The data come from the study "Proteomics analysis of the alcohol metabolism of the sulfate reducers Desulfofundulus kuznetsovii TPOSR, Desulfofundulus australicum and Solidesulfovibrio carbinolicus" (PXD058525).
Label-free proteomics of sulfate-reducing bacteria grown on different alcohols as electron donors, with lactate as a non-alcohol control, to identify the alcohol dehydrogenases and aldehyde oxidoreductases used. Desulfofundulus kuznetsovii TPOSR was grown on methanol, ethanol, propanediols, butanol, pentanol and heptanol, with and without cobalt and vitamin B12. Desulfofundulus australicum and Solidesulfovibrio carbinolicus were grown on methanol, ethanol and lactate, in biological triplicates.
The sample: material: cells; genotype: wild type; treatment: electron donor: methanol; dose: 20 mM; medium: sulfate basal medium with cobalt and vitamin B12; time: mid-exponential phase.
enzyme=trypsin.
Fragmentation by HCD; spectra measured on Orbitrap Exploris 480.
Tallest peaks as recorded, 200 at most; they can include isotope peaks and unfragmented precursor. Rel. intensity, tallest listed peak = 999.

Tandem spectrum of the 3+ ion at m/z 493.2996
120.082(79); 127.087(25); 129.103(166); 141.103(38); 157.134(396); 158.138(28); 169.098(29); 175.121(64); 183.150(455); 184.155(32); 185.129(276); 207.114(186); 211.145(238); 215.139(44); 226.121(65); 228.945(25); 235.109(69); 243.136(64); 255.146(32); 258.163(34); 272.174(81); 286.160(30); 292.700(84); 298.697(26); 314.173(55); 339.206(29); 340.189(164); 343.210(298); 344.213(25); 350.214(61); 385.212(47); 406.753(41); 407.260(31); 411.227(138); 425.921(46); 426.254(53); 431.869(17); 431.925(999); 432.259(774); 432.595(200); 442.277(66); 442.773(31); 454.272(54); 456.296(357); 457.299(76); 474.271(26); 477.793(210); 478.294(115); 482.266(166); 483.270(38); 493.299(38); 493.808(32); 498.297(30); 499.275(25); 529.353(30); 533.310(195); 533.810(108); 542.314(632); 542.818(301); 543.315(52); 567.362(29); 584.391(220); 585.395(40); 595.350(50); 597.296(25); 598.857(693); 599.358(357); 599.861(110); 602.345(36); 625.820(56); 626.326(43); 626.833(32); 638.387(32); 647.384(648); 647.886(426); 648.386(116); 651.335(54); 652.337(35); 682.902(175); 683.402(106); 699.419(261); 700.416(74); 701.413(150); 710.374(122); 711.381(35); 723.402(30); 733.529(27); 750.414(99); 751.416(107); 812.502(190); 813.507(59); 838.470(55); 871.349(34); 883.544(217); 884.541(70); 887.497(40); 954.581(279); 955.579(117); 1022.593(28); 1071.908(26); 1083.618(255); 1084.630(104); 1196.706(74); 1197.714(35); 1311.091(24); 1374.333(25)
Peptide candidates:
1) IAPLEAALDKIAPR (confidence 0.99)
Elemental formula: C67H116N18O19
Monoisotopic mass: 1476.8664 Da
Observed mass: 1476.877 Da
Stretches of unproven order: none
Fragment ions:
431.925  y12(3+)
432.259  y12(3+)+i
598.857  y11(2+)
647.384  y12(2+)
542.314  y10(2+)
183.150  PL-28 internal
647.886  y12(2+)+i
157.134  a2
456.296  y4
599.358  y11(2+)+i
542.818  y10(2+)+i
343.210  y3
954.581  y9
185.129  b2
699.419  y6
1083.618  y10
211.145  PL internal
584.391  y5
883.544  y8
477.793  y9(2+)
432.595  y12(3+)+2i
533.310  y10-18(2+)
812.502  y7
682.902  y13(2+)
482.266  PLEAA internal
340.189  PLE internal
411.227  APLE internal
955.579  y9+i
648.386  y12(2+)+2i
478.294  y9(2+)+i
599.861  y11(2+)+2i
533.810  y10-18(2+)+i
683.402  y13(2+)+i
1084.630  y10+i
292.700  y5(2+)
272.174  y2
457.299  y4+i
1196.706  y11
700.416  y6+i
884.541  y8+i
442.277  y8(2+)
243.136  LE internal
175.121  y1
350.214  y6(2+)
813.507  y7+i
314.173  LEA internal
543.315  y10(2+)+2i
595.350  b6
385.212  LEAA internal
215.139  LE-28 internal
406.753  y7(2+)
585.395  y5+i
483.270  PLEAA internal+i
141.103  AP-28 internal
493.299  p(3+)
1197.714  y11+i
255.146  y2-17
184.155  PL-28 internal+i
169.098  AP internal
567.362  y5-17
1022.593  b10
158.138  a2+i
344.213  y3+i